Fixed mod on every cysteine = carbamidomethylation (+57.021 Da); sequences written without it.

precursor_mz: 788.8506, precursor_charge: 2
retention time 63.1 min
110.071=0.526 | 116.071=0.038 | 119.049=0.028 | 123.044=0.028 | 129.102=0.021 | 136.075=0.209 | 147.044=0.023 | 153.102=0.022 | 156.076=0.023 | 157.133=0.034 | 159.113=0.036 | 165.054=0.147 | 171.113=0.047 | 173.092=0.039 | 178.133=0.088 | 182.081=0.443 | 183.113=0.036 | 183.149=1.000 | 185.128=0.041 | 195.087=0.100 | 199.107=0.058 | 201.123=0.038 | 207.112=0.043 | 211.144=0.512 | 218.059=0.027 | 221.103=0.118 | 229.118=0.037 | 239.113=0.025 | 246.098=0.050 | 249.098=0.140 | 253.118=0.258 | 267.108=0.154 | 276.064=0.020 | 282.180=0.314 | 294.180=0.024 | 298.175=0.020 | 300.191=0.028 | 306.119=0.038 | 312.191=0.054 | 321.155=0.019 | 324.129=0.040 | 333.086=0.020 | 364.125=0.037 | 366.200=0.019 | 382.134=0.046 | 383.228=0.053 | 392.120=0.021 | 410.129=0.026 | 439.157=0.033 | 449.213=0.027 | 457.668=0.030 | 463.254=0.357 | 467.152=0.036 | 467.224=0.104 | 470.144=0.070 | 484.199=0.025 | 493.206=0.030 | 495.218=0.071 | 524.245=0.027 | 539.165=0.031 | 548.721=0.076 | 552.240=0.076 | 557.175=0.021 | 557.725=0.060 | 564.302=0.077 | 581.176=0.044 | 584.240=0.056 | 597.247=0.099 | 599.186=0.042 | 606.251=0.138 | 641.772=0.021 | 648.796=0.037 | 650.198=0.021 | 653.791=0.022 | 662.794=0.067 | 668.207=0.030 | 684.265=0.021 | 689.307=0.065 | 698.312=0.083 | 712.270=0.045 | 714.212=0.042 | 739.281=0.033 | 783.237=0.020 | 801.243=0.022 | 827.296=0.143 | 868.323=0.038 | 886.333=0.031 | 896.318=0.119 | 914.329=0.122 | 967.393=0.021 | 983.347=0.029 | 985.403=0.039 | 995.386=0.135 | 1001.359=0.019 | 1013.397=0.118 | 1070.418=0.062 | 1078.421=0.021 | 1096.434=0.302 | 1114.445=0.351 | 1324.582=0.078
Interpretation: LDEHGCDSVTPIAY (99%)
PTMs: only the fixed ones
Calculated mass: 1575.6875 Da
Matched intensity: 82%
Bonds covered: 11 of 13
Species: Brugia malayi
Neutral mass: 1575.687 Da
Peptide ends: one end was not made by the enzyme
Residues the ladder does not order: L1-D2, E3-H4
Fragment matches:
182.081	y1
253.118	y2
366.200	y3
463.254	y4
564.302	y5
229.118	b2
495.218	b4
552.240	b5
712.270	b6
827.296	b7
914.329	b8
457.668	b8^2
1013.397	b9
1114.445	b10
557.725	b10^2
606.251	b11^2
1324.582	b12
662.794	b12^2
698.312	b13^2
896.318	b8-H2O
995.386	b9-H2O
1096.434	b10-H2O
548.721	b10-H2O^2
597.247	b11-H2O^2
653.791	b12-H2O^2
689.307	b13-H2O^2
201.123	a2
467.224	a4
524.245	a5
886.333	a8
985.403	a9
157.133	int. IA-CO
171.113	int. TP-CO
183.149	int. PI-CO
185.128	int. IA
195.087	int. HG
199.107	int. TP
211.144	int. PI
218.059	int. GC
239.113	int. EH-CO
249.098	int. EH-H2O
267.108	int. EH
276.064	int. CD
282.180	int. PIA
294.180	int. TPI-H2O
298.175	int. VTP
306.119	int. EHG-H2O
312.191	int. TPI
324.129	int. EHG
333.086	int. GCD
364.125	int. DEH-H2O
382.134	int. DEH
383.228	int. TPIA
439.157	int. DEHG
470.144	int. HGCD
110.071	imm(H)
136.075	imm(Y)

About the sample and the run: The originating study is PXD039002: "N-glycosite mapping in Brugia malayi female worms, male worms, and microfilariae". The sample analysed here came from Brugia malayi. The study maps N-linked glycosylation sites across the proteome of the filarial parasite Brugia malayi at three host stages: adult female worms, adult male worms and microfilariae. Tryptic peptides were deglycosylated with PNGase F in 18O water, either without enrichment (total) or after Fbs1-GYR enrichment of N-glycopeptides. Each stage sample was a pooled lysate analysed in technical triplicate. Recorded for this sample: material: microfilariae; time: microfilariae; treatment: PNGase F deglycosylation in 18O water; extract: total tryptic peptides (no enrichment). Protein digestion was performed with trypsin. Recorded with HCD fragmentation (instrument: Q Exactive).